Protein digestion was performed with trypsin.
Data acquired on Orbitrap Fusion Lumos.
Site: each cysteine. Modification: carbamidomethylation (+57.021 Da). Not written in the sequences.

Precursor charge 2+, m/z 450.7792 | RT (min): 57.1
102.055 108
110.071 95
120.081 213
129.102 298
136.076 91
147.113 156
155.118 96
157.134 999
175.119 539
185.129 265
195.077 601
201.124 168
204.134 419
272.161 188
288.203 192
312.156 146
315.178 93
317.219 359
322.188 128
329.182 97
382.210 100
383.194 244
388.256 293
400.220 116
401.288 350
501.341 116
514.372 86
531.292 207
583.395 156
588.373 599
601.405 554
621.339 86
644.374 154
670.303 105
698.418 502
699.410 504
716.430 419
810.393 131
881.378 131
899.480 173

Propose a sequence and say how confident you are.
- ALQSLALGK (0.99)

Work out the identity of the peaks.
129.102 y1-H2O, 147.113 y1, 157.134 a2, 185.129 b2, 201.124 int(SL), 204.134 y2, 272.161 int(SLA), 317.219 y3, 329.182 int(LQS), 382.210 b4-H2O, 383.194 b4-NH3, 388.256 y4, 400.220 b4, 501.341 y5, 588.373 y6, 698.418 y7-H2O, 699.410 y7-NH3, 716.430 y7

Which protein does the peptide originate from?
Cullin family profile domain-containing protein (g.27910, A0A1B6F6C6, Cuerna arida), residues 56 to 64.

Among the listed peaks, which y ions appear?
y1, y2, y3, y4, y5, y6 and y7.

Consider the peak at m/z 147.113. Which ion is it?
The ion at m/z 147.113 is y1, corresponding to the last residue (K), charge 1+.

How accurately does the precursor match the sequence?
The error is -0.2 ppm relative to the theoretical m/z of 450.7793.